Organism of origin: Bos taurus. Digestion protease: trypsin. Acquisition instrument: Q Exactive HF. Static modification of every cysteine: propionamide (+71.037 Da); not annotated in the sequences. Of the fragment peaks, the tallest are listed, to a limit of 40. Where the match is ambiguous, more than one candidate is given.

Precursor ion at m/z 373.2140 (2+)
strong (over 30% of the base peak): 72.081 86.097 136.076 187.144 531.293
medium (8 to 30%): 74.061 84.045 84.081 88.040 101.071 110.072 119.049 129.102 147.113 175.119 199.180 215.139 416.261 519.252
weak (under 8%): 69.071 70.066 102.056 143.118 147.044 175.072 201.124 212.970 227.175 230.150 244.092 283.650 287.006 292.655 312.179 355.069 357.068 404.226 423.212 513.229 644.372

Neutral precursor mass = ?
744.413 Da, calculated as (m/z − 1.00728) × 2.

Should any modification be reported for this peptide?
No.

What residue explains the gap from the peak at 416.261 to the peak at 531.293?
A difference of 115.032 is observed; it matches aspartate (D), residue mass 115.027.

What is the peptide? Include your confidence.
TLDGALR (probable, 90%)

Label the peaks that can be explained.
74.06 a1
86.10 immonium L/I
88.04 immonium D
175.12 y1
187.14 a2
215.14 b2
244.09 internal DGA
416.26 y4
531.29 y5
644.37 y6

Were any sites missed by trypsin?
Count: 0.

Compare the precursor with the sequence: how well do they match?
Compared with the calculated m/z (373.2138), the error amounts to +0.6 ppm.

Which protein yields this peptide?
Interleukin 11 receptor subunit alpha (IL11RA, A0A3Q1LUS3), residues 116 to 122.